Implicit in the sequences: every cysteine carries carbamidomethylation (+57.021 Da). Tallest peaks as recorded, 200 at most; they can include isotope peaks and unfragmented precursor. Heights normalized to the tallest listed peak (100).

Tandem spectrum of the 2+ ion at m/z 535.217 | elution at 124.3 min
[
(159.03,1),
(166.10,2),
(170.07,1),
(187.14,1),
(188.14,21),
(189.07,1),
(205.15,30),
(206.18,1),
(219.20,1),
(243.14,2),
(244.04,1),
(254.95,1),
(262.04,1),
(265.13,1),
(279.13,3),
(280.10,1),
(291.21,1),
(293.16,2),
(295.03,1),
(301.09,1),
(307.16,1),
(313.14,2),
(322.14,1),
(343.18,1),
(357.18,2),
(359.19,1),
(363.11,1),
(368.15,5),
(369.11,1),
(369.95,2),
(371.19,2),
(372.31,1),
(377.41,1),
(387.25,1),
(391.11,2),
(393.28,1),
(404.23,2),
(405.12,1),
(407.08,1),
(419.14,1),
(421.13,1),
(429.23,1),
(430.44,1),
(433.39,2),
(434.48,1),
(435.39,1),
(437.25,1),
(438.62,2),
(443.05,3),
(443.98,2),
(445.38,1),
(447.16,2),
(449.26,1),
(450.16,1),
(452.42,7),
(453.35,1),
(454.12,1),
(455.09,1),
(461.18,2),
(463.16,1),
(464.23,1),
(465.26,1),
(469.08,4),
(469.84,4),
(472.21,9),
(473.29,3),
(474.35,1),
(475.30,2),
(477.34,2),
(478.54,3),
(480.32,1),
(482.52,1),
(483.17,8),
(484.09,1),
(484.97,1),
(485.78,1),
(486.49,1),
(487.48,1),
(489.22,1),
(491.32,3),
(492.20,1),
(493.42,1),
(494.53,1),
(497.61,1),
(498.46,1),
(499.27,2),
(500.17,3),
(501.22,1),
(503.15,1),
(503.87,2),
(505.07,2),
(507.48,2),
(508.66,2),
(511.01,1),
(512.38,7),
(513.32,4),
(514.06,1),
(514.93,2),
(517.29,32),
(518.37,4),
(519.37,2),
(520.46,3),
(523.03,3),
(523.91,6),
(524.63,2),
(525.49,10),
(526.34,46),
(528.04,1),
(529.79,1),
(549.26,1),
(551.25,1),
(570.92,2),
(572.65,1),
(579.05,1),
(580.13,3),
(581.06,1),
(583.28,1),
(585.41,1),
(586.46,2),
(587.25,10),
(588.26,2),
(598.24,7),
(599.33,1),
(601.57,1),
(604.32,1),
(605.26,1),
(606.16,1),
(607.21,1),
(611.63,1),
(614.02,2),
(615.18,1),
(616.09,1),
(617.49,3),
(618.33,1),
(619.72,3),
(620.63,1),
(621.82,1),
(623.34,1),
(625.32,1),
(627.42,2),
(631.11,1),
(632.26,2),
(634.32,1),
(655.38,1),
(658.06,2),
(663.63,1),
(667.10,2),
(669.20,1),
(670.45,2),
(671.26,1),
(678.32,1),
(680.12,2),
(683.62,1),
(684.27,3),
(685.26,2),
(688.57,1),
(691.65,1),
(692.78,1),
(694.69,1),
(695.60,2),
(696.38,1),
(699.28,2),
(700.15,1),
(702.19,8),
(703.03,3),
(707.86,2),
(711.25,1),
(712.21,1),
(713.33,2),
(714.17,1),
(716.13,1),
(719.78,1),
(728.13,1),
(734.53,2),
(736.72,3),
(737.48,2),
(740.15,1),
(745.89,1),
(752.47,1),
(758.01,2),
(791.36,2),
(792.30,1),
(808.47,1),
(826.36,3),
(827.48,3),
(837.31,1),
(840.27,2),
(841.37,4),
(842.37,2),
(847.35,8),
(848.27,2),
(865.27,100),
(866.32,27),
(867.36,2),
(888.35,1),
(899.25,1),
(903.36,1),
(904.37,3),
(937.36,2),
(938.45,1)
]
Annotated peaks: y1-NH3 at 188.14, y1 at 205.15, y2 at 368.15, y2 M+1 at 369.11, b4 at 472.21, b4 M+1 at 473.29, y3 at 483.17, y3 M+1 at 484.09, p-H2O^2 at 526.34, y4-H2O at 580.13, y4-H2O M+1 at 581.06, b5 at 587.25, b5 M+1 at 588.26, y4 at 598.24, y4 M+1 at 599.33, b6-H2O at 684.27, b6-H2O M+1 at 685.26, b6 at 702.19, b6 M+1 at 703.03, y5 at 713.33, y5 M+1 at 714.17, b7-H2O at 847.35, b7-H2O M+1 at 848.27, b7 at 865.27, b7 M+1 at 866.32
Putative peptide: LGWDDDYW
Confidence: very strong
Modifications: none; Chemical formula: C51H60N10O16; Share of listed intensity explained: 50%; Backbone bonds with an ion: 5 of 7; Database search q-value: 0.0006; Protein: Gelsolin (GSN, P06396); Residues: 761-768; Taxon: Homo sapiens; Measured neutral mass: 1068.419 Da; Stretches of unproven order: L1-W3

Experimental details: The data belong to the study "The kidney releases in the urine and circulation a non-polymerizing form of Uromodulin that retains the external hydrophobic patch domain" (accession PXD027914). The sample was obtained from Homo sapiens. Sample conditions: method: Orbitrap Fusion Lumos, chymotrypsin digest, CID. The peptides result from digestion with chymotrypsin. Frag. method: CID. Fragment m/z values are accurate only to about 0.5.